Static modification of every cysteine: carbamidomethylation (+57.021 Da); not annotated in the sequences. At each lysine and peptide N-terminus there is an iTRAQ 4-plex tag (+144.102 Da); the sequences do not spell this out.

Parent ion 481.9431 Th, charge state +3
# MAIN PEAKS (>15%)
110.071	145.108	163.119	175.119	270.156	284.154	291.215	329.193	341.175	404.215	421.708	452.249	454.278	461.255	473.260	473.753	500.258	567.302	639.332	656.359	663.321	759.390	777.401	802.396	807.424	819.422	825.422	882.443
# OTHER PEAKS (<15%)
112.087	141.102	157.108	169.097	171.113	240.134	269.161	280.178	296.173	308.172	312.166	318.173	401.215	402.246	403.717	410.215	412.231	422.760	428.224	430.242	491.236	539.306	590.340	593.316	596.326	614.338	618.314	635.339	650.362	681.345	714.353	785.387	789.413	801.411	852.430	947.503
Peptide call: TTKPQAQPER, probability 90%
Modifications: only the fixed ones
Intensity explained: 19%
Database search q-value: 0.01
From protein: Ferrochelatase, mitochondrial (Fech, P22315)
Protein positions: 54-63
Neutral mass: 1442.807 Da
Identified fragments:
immonium R-NH3 112.087
whole tag 145.108
y1-H2O 157.108
y1 175.119
b2-H2O 329.193
y3 401.215
y7-H2O^2 404.215
b5^2 422.760
y7-H2O 807.424
y7 825.422

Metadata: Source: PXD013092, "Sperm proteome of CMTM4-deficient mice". Sample origin: Mus musculus. Sample details: material: sperm; itraq mix: Cmtm4 knockout and wild type. Protease: trypsin. Spectra were acquired on Q Exactive.